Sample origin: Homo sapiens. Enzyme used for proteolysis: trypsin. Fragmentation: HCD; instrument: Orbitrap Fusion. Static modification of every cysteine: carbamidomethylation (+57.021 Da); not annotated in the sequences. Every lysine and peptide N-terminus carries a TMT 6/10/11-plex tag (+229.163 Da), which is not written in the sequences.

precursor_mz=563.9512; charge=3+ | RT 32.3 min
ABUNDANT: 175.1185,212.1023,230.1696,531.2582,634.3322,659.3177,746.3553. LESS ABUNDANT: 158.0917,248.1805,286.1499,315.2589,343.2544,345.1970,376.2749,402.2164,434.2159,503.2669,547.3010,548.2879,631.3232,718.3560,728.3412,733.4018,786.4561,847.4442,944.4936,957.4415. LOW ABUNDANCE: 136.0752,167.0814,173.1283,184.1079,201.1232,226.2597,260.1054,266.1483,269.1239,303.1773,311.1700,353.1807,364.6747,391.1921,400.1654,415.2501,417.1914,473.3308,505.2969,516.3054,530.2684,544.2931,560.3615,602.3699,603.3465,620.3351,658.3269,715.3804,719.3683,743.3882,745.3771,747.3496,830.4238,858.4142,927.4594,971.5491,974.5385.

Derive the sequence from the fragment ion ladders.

A precursor at m/z 563.9512 with charge 3+ means a neutral mass of 1688.832 Da.

Starting from water plus a proton (19.018), the y series reads from the C-terminus:
y1 175.1185: +156.1007 = R
y2 303.1773: +128.0588 = Q
y3 434.2159: +131.0386 = M
y4 547.3010: +113.0851 = L/I
y5 634.3322: +87.0312 = S
y6 733.4018: +99.0696 = V
y7 847.4442: +114.0424 = N
y8 944.4936: +97.0494 = P
MH+ minus the last y ion: 745.35 = unidentified residues

From the N-terminus, the b series, with one proton (1.007) as its origin:
b1 345.1970: +344.1897 = D with the terminal +229.16
b2 402.2164: +57.0194 = G
b3 531.2582: +129.0418 = E
b4 659.3177: +128.0595 = Q
b5 746.3553: +87.0376 = S
b7 957.4415: +211.0862 = possibly N + P (order not shown)

Match = DGEQSPNVSLMQR, mass (calc.) = 1688.835 Da. These steps cannot tell L from I.

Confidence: 99%
Fragment annotation: 158.09 -> y1-NH3 | 173.13 -> internal SL-CO | 175.12 -> y1 | 184.11 -> internal PN-CO | 201.12 -> internal SL | 212.10 -> internal PN | 230.17 -> intact tag | 260.11 -> internal MQ | 286.15 -> y2-NH3 | 303.18 -> y2 | 311.17 -> internal PNV | 345.20 -> b1 | 402.22 -> b2 | 417.19 -> y3-NH3 | 434.22 -> y3 | 503.27 -> a3 | 530.27 -> y4-NH3 | 531.26 -> b3 | 547.30 -> y4 | 631.32 -> a4 | 634.33 -> y5 | 659.32 -> b4 | 715.38 -> y6-H2O | 718.36 -> a5 | 728.34 -> b5-H2O | 733.40 -> y6 | 746.36 -> b5 | 830.42 -> y7-NH3 | 847.44 -> y7 | 927.46 -> y8-NH3 | 944.49 -> y8 | 957.44 -> b7